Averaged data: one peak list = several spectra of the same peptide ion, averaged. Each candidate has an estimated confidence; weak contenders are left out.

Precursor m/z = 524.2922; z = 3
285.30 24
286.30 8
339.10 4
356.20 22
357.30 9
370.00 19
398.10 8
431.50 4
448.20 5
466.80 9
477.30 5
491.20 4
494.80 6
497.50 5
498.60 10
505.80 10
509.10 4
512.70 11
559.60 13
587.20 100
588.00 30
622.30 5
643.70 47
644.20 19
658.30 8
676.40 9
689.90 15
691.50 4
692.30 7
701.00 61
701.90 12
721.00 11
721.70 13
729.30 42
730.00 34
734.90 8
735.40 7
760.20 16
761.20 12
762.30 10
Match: LGNIGALAGKPVM(+15.99)EGK
Match confidence: highly likely, 90%
Formula: C68H119N19O21S
Theoretical neutral mass: 1569.8549 Da
Cleavages seen: 7 of 15
Taxon: Escherichia coli
Assigned peaks: 285.30 b3, 356.20 b8²⁺, 398.10 b4, 431.50 y8²⁺, 466.80 y9²⁺, 587.20 y12²⁺, 643.70 y13²⁺, 658.30 y6-H2O, 676.40 y6, 701.00 y14²⁺, 729.30 y15²⁺

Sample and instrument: Species of origin: Escherichia coli. The spectra were recorded with CID fragmentation. MS2 resolution: low (0.5 m/z tolerance).